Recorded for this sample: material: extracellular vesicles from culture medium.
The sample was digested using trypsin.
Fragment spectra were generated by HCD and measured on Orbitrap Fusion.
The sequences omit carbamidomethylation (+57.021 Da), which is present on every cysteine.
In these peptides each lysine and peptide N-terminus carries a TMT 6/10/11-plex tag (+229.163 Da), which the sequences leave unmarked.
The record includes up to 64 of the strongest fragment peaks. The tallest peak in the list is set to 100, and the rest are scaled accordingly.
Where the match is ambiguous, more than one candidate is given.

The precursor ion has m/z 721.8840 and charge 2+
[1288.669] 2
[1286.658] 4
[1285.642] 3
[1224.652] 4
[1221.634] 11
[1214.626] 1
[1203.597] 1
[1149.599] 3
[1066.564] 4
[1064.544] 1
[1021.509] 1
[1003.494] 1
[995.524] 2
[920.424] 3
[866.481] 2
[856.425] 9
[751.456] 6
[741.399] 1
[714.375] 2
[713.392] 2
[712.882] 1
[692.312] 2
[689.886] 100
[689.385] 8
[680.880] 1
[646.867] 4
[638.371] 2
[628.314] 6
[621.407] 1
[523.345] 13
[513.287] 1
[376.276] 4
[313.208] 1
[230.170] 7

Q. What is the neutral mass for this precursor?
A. A neutral mass of 1441.753 Da follows from (m/z − 1.00728) × 2.

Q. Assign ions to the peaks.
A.
m/z 376.276: y1 +K
m/z 523.345: y2 +F
m/z 638.371: y3 +D
m/z 751.456: y4 +I
m/z 866.481: y5 +D
m/z 995.524: y6 +E
m/z 1066.564: y7 +A
m/z 692.312: b4
m/z 920.424: b6 +ID
m/z 513.287: b3-CH4SO
m/z 628.314: b4-CH4SO
m/z 741.399: b5-CH4SO
m/z 856.425: b6-CH4SO
m/z 1003.494: b7-CH4SO
m/z 689.886: precursor-CH4SO^2
m/z 712.882: precursor-H2O^2
m/z 230.170: intact tag

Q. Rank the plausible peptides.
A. M[+15.9949]AEDIDFK
Estimated confidence: almost certain
Competing matches: none in contention

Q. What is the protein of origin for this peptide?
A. Golgi apparatus protein 1 (CHLRE_01g005050v5, A8JFZ2), residues 414 to 421.

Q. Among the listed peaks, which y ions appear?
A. y1, y2, y3, y4, y5, y6 and y7.

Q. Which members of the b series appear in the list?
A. b4 and b6.

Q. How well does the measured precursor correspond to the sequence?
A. The m/z calculates to 721.8837, so the error is +0.4 ppm.